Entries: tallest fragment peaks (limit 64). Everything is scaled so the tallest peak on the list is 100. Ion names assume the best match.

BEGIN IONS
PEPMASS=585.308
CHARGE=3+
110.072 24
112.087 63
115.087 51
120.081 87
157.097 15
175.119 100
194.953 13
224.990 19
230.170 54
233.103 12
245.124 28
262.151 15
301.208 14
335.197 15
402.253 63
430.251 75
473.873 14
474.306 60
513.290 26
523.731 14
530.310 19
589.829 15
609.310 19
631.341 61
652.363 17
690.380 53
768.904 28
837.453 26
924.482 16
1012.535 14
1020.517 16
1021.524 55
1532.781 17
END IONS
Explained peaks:
- y1 +R, 175.119
- y2 +S, 262.151
- y4 +LV, 474.306
- y6 +SE, 690.380
- y7 +F, 837.453
- y8 +S, 924.482
- y9 +P, 1021.524
- b1 +[TMT6plex]-A, 301.208
- b2 +E, 430.251
- y2-NH3, 245.124
- b3-CH4SO, 513.290
- a2, 402.253
- R-NH3 immonium, 112.087
- F immonium, 120.081
- tag ion, 230.170
Best candidate: [TMT6plex]-AEM[Oxidation]RPSFSELVSR (very strong)
Modifications: a TMT 6/10/11-plex tag on the N-terminus and oxidation on M3; Matched intensity: 66%; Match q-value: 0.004; Protein's organism: Homo sapiens; Observed mass: 1752.902 Da

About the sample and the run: Species: Homo sapiens. Experimental condition: material: lysate mix of HEK293, K-562, HepG2 cells and placenta; method: kinobeads pull-down, TMT labelled. The digestion used trypsin.